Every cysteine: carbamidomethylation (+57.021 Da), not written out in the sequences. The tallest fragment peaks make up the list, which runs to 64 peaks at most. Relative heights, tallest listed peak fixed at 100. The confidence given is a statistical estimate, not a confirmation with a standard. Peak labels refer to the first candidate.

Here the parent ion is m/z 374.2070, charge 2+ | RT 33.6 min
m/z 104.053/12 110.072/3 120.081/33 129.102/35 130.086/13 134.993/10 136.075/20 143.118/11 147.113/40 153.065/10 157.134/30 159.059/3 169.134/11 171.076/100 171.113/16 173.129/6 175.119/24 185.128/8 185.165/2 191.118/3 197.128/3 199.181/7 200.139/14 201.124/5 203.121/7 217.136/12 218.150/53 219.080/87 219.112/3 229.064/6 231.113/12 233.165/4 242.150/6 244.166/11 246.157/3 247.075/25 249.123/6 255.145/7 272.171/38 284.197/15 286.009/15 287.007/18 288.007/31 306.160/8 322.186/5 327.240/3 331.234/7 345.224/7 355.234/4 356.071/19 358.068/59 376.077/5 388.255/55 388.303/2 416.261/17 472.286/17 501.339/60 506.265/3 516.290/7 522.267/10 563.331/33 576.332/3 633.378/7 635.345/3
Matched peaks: 147.113 [y1]; 218.150 [y2]; 331.234 [y3]; 388.255 [y4]; 501.339 [y5]; 247.075 [b2]; 129.102 [y1-18]; 130.086 [y1-17]; 200.139 [y2-18]; 201.124 [y2-17]; 229.064 [b2-18]; 219.080 [a2]; 242.150 [GIA internal]; 284.197 [IGI internal]; 355.234 [IGIA internal]; 104.053 [M immonium]
First choice: DMIGIAK - 99%
Modifications: none | Molecular formula: C32H58N8O10S | Calculated monoisotopic mass: 746.3997 Da | Intensity explained: 40% | Cleavages seen: 5 of 6 | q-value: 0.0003 | Taxon: Homo sapiens | Precursor neutral mass: 746.399 Da | Stretches of unproven order: D1-M2

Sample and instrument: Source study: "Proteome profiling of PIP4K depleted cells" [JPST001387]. The sample originates from Homo sapiens. The sample: strain: U2OS; material: cells. The sample was digested using trypsin. The peptides were measured on Q Exactive.